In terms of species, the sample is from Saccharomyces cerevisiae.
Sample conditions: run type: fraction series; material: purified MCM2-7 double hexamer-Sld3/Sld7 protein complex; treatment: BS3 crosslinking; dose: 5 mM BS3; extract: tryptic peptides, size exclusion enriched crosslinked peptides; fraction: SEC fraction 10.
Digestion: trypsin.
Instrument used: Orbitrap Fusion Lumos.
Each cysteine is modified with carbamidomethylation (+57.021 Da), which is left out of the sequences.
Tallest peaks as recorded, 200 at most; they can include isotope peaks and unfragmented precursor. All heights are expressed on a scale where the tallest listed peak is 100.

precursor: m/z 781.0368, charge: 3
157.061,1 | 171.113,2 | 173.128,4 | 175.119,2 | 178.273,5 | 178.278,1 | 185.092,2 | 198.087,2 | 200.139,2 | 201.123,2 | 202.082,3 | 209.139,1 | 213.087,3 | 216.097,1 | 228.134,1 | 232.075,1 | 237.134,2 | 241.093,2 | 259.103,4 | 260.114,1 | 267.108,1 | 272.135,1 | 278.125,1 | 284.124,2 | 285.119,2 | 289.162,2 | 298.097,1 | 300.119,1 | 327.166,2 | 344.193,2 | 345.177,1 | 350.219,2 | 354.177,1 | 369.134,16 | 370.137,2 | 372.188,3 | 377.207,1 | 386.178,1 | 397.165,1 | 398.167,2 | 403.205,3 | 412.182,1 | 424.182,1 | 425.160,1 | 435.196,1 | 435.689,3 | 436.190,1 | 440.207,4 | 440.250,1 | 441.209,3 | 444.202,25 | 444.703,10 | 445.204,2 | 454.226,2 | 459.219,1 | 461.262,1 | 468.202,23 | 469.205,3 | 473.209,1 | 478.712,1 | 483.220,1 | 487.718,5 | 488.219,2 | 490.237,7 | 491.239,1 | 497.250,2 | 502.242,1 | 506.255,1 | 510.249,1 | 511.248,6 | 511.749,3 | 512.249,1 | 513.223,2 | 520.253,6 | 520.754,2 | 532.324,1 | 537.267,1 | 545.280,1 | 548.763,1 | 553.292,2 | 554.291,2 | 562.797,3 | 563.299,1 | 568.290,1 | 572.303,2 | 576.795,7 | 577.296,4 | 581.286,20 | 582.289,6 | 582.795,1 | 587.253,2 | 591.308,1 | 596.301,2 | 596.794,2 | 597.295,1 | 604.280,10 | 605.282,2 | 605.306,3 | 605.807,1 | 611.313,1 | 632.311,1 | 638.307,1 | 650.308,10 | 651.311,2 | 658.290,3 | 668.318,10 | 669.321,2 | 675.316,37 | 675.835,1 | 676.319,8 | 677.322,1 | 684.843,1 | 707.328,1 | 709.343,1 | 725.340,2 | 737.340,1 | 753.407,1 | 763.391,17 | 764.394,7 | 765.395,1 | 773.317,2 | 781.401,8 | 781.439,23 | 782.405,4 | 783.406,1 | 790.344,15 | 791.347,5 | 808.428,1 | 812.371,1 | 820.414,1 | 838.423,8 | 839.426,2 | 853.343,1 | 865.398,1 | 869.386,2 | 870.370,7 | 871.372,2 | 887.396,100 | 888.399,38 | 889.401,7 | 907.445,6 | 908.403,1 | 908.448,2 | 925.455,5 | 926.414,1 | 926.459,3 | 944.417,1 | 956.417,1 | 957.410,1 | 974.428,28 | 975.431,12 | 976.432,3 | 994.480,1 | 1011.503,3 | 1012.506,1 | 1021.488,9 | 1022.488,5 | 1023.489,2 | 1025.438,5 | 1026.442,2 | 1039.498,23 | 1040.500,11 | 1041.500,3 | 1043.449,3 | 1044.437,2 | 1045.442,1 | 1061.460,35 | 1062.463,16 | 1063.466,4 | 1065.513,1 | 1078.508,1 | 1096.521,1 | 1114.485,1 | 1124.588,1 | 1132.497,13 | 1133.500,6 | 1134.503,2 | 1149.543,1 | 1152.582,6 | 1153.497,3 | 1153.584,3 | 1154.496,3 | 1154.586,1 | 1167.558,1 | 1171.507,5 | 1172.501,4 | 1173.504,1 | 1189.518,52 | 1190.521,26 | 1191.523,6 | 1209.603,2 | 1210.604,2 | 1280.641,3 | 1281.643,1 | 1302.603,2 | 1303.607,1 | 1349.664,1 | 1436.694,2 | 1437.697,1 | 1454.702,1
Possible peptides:
1) ACHVISIGSNIGASSPDANSNNR: firm, 99%
Modifications: only the fixed ones
Chemical formula: C93H153N33O36S
Theoretical neutral mass: 2340.0877 Da
Bonds covered: 20 of 22
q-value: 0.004
Source protein: DNA replication licensing factor MCM6 (MCM6, P53091)
Organism: Saccharomyces cerevisiae
Observed mass: 2340.089 Da
Residues whose order the peaks leave open: A1-C2, I7-G8
Fragment ions: 171.11 internal IG, 173.13 internal IS-28, 175.12 y1, 185.09 internal SP, 198.09 internal GAS-18, 200.14 internal NI-28, 201.12 internal IS, 202.08 internal SN, 209.14 internal HV-28, 213.09 internal PD, 216.10 internal GAS, 228.13 internal NI, 232.08 b2, 237.13 internal HV, 241.09 internal GSN-18, 259.10 internal GSN, 272.14 y2-17, 284.12 internal PDA, 289.16 y2, 298.10 internal CH, 300.12 internal SPD, 345.18 internal SIGS, 350.22 internal HVI, 369.13 b3, 370.14 b3 M+1, 372.19 internal IGSN, 386.18 y3-17, 397.17 internal CHV, 398.17 internal PDAN, 403.21 y3, 435.20 y8-18^2+, 435.69 y8-17^2+, 436.19 y8-17^2+ M+1, 440.21 a4, 444.20 y8^2+, 444.70 y8^2+ M+1, 445.20 y8^2+ M+2, 454.23 b9-18^2+, 468.20 b4, 469.21 b4 M+1, 473.21 y4-17, 478.71 y9-18^2+, 487.72 y9^2+, 488.22 y9^2+ M+1, 490.24 y4, 491.24 y4 M+1, 510.25 internal CHVI, 511.25 b10-18^2+, 511.75 b10-18^2+ M+1, 512.25 b10-18^2+ M+2, 520.25 b10^2+, 520.75 b10^2+ M+1, 553.29 a5, 576.80 b11^2+, 577.30 b11^2+ M+1, 581.29 b5, 582.29 b5 M+1, 587.25 y5-17, 596.30 b12-18^2+, 596.79 b12-17^2+, 597.30 b12-17^2+ M+1, 604.28 y5, 605.28 y5 M+1, 605.31 b12^2+, 605.81 b12^2+ M+1, 632.31 b13-17^2+, 650.31 b6-18, 651.31 b6-18 M+1, 658.29 y6-17, 668.32 b6, 669.32 b6 M+1, 675.32 y6, 676.32 y6 M+1, 677.32 y6 M+2, 763.39 b7-18, 764.39 b7-18 M+1, 765.40 b7-18 M+2, 773.32 y7-17, 790.34 y7, 791.35 y7 M+1, 820.41 b8-18, 838.42 b8, 839.43 b8 M+1, 869.39 y8-18, 870.37 y8-17, 871.37 y8-17 M+1, 887.40 y8, 888.40 y8 M+1, 889.40 y8 M+2, 907.45 b9-18, 908.45 b9-18 M+1, 925.46 b9, 926.46 b9 M+1, 956.42 y9-18, 974.43 y9, 975.43 y9 M+1, 976.43 y9 M+2, 1011.50 a10, 1012.51 a10 M+1, 1021.49 b10-18, 1022.49 b10-18 M+1, 1023.49 b10-18 M+2, 1039.50 b10, 1040.50 b10 M+1, 1041.50 b10 M+2, 1043.45 y10-18, 1044.44 y10-17, 1045.44 y10-17 M+1, 1061.46 y10, 1062.46 y10 M+1, 1063.47 y10 M+2, 1114.49 y11-18, 1124.59 a11, 1132.50 y11, 1133.50 y11 M+1, 1134.50 y11 M+2, 1152.58 b11, 1153.58 b11 M+1, 1154.59 b11 M+2, 1171.51 y12-18, 1172.50 y12-18 M+1, 1173.50 y12-18 M+2, 1189.52 y12, 1190.52 y12 M+1, 1191.52 y12 M+2, 1209.60 b12, 1210.60 b12 M+1, 1280.64 b13, 1281.64 b13 M+1, 1302.60 y13, 1303.61 y13 M+1, 1349.66 b14-18, 1436.69 b15-18, 1437.70 b15-18 M+1, 1454.70 b15